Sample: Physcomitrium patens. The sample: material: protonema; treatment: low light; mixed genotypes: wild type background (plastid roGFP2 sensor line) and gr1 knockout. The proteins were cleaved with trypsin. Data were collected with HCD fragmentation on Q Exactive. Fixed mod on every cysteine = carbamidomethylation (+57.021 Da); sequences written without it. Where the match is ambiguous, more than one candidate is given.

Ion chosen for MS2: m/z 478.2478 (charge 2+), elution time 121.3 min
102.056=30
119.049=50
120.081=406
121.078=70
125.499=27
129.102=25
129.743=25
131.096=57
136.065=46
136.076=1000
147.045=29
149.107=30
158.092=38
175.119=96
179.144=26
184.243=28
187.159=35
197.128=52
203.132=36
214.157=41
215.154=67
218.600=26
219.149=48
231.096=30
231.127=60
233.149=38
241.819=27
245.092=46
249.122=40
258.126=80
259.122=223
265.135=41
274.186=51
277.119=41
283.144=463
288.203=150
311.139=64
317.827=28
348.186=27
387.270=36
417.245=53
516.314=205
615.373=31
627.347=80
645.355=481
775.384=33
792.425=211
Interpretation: YFEVELR
Confidence: 75%
Could also be: YFEVEIR, probability 20%
I/L variants: identical fragment masses.
Marked peaks under the best match:
* 102.056 = E immonium
* 120.081 = F immonium
* 136.076 = Y immonium
* 158.092 = y1-NH3
* 175.119 = y1
* 249.122 = FE-CO internal
* 277.119 = FE internal
* 283.144 = a2
* 288.203 = y2
* 311.139 = b2
* 417.245 = y3
* 516.314 = y4
* 627.347 = y5-H2O
* 645.355 = y5
* 792.425 = y6